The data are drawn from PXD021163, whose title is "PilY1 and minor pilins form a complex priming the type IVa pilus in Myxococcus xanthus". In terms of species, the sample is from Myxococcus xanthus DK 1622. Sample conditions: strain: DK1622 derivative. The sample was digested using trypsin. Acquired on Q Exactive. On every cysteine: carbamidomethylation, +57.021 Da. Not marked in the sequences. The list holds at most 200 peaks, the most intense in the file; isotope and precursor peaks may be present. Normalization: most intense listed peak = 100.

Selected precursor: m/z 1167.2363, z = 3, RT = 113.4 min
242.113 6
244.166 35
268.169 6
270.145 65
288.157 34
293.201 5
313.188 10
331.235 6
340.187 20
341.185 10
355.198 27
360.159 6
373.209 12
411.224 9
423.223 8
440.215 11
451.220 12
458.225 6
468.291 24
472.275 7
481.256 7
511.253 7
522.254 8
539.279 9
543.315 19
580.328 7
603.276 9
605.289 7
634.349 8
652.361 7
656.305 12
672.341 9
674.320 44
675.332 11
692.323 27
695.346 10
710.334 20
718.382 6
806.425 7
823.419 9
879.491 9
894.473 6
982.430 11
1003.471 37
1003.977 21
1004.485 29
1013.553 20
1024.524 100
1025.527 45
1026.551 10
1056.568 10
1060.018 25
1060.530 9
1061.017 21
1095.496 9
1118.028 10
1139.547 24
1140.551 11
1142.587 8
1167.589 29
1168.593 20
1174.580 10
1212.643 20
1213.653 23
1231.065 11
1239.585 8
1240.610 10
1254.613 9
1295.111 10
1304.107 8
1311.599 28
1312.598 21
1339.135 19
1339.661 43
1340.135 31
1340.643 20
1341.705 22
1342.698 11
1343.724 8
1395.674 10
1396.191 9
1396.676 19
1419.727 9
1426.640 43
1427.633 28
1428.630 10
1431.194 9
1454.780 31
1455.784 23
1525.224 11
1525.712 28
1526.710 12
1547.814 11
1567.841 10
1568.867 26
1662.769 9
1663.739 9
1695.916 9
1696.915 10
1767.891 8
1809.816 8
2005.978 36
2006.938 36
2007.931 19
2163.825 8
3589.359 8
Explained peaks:
* 331.24 = y3
* 468.29 = y4
* 1024.52 = y9
* 1139.55 = y10
* 1311.60 = y12
* 656.31 = y12²⁺
* 1426.64 = y13
* 1525.71 = y14
* 1662.77 = y15
* 1809.82 = y16
* 2005.98 = y18
* 1003.47 = y18²⁺
* 1060.02 = y19²⁺
* 1239.59 = y22²⁺
* 1339.14 = y24²⁺
* 1395.67 = y25²⁺
* 1431.19 = y26²⁺
* 1525.22 = y28²⁺
* 288.16 = b3
* 451.22 = b4
* 710.33 = b7
* 823.42 = b8
* 894.47 = b9
* 1231.07 = y22-NH3²⁺
* 1295.11 = y23-NH3²⁺
* 270.15 = b3-H2O
* 692.32 = b7-H2O
* 423.22 = a4
* 313.19 = int. IAQ
* 360.16 = int. MLD
* 373.21 = int. STAI
* 481.26 = int. PVFH
* 580.33 = int. PVFHV
* 695.35 = int. PVFHVN[Deamidated]
* 1003.98 = y18²⁺ iso1
* 1004.49 = y18²⁺ iso2
* 1025.53 = y9 iso1
* 1140.55 = y10 iso1
* 1312.60 = y12 iso1
* 1427.63 = y13 iso1
* 1428.63 = y13 iso2
* 1526.71 = y14 iso1
Best candidate: SSLYSTAIAQMLDIPVFHVN[Deamidated]GDDPEACVHIAK [99%]
Calculated monoisotopic mass: 3498.6799 Da; Precursor mass error: +2.0 ppm; Matched intensity: 49%; Cleavages seen: 18 of 31; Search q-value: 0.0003; Source protein: oxoglutarate dehydrogenase (succinyl-transferring) (sucA, Q1CZK3); Residues: 420-451; Organism: Myxococcus xanthus; Order not shown by the fragments: S1-L3, S5-T6, M11-D13, P15-V16, G21-D22, P24-V28, I30-K32